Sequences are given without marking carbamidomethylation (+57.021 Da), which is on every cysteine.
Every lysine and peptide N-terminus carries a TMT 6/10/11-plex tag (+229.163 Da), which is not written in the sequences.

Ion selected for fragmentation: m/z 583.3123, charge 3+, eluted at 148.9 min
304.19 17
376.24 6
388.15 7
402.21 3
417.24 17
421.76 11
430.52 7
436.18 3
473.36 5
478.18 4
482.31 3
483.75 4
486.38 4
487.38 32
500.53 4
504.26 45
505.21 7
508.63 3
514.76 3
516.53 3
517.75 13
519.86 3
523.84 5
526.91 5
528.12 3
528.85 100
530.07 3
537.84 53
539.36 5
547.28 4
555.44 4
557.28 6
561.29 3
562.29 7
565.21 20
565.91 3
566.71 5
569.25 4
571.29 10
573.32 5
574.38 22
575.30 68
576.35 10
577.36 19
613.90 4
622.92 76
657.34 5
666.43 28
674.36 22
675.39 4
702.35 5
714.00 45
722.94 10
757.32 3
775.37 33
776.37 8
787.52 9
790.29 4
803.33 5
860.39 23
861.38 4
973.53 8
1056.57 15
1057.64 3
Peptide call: DVEETGITVASLER (0.99)
Modified residues: only the fixed ones; Elemental formula: C71[13C]4H127N18[15N]O28; Theoretical neutral mass: 1746.9202 Da; Precursor error: -3.0 ppm; Intensity explained: 77%; Bond coverage: 11 of 13; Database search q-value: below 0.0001; Source protein: Zinc finger CCCH domain-containing protein 15 (Zc3h15, Q6U6G5); Residues: 341-354; Observed mass: 1746.915 Da; Residues the ladder does not order: D1-E3
Fragment matches: {"y2": 304.19, "y3": 417.24, "y9^2": 473.36, "b7^2": 487.38, "y4": 504.26, "y4 iso1": 505.21, "y10^2": 523.84, "b8-H2O^2": 528.85, "b8^2": 537.84, "y5-H2O": 557.28, "b3": 573.32, "y5": 575.30, "y5 iso1": 576.35, "p-H2O^3": 577.36, "b10^2": 622.92, "b11^2": 666.43, "y6": 674.36, "y6 iso1": 675.39, "b12-H2O^2": 714.00, "b12^2": 722.94, "y7": 775.37, "y7 iso1": 776.37, "b13^2": 787.52, "b5": 803.33, "b6": 860.39, "b6 iso1": 861.38, "b7": 973.53, "b8-H2O": 1056.57, "b8-H2O iso1": 1057.64}

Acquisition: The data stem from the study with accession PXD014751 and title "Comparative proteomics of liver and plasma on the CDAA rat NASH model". Sample: Rattus norvegicus. Rats were fed a choline-deficient L-amino acid-defined (CDAA) diet with cholesterol to induce NASH or a choline-supplemented (CSAA) control diet, and liver and plasma were profiled by TMT proteomics at 12 weeks to find fibrosis-predictive plasma biomarkers. Healthy and diseased animals were distributed equally across TMT plexes, and the results were integrated with liver RNA-Seq and histology. Sample conditions: strain: Han Wistar (RjHan:WI); time: 12 weeks on diet; diet: CDAA and CSAA animals mixed in one TMT plex. Protease used: trypsin. Instrument used: Orbitrap Fusion Lumos. Fragmentation used: CID. Fragment tolerance: 0.5 m/z.